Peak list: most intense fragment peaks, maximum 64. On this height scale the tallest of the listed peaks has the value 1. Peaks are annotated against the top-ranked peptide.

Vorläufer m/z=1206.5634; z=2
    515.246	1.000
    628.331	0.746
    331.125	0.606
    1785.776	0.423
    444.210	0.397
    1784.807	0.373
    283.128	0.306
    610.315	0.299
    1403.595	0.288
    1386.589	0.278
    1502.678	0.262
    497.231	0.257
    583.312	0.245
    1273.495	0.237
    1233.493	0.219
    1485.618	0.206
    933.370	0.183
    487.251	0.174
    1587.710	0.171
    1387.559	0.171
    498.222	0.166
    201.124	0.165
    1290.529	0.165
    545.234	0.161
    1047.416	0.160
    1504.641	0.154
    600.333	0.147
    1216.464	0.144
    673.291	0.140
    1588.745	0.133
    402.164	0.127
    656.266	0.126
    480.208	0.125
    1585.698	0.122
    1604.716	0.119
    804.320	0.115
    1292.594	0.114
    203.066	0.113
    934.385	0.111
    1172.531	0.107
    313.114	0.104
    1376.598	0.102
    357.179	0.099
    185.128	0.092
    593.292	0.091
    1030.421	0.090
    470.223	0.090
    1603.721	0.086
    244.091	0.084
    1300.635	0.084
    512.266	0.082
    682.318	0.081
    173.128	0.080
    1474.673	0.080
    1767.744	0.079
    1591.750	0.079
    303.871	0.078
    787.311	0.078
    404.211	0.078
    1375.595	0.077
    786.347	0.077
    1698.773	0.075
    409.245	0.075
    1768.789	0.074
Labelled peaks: 283.128 y(2), 1784.807 y(16), 203.066 b(2), 331.125 b(3), 444.210 b(4), 515.246 b(5), 628.331 b(6), 313.114 b(3)-H2O, 497.231 b(5)-H2O, 498.222 b(5)-NH3, 610.315 b(6)-H2O, 487.251 a(5), 600.333 a(6), 357.179 internal-DQI, 545.234 internal-PDFNA
Best candidate: SDQIALPDFNAGAMENWGLVTY 90%
Mods: none
Calculated mass: 2411.1104 Da
Mass error: +0.8 ppm
Intensity explained: 43%
Cleavages seen: 6 of 21
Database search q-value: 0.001
Measured neutral mass: 2411.112 Da
Cleavage: one end was not made by the enzyme
Residues the ladder does not order: S1-D2, P7-V20, T21-Y22

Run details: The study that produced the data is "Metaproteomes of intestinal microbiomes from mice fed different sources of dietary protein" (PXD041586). Sample details: strain: C57BL/6J; material: feces; treatment: 20% casein protein diet. Digestion of the proteins employed trypsin. Acquisition details: instrument Q Exactive HF, fragmentation HCD.